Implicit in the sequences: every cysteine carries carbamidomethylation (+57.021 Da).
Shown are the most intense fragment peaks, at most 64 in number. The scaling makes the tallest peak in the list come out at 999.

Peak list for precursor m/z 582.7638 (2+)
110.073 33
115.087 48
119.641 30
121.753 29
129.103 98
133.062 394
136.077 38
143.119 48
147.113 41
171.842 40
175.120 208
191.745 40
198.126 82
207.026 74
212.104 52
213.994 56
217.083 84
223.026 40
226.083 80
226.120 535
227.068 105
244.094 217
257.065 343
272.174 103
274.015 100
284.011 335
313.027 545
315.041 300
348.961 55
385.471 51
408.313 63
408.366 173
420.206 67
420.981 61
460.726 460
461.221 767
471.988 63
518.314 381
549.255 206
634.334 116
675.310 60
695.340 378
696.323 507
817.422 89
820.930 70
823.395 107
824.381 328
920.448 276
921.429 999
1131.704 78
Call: DQPQFQ(deam)NMR
Match confidence: 0.95
Monoisotopic mass: 1163.5030 Da | Precursor error: +8.7 ppm | Matched intensity: 37% | Cleavages seen: 6 of 8 | Taxon: Homo sapiens | Precursor neutral mass: 1163.513 Da | Order not fixed by the main ion series: D1-Q2, N7-M8
Peak labels: [(921.429, "y7"), (461.221, "y7(2+)"), (696.323, "y5"), (824.381, "y6"), (244.094, "b2"), (175.120, "y1"), (549.255, "y4"), (227.068, "b2-17"), (226.083, "b2-18"), (420.206, "y3")]

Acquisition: Sampled organism(s): Homo sapiens. The protease here was trypsin. Fragmentation was carried out by HCD.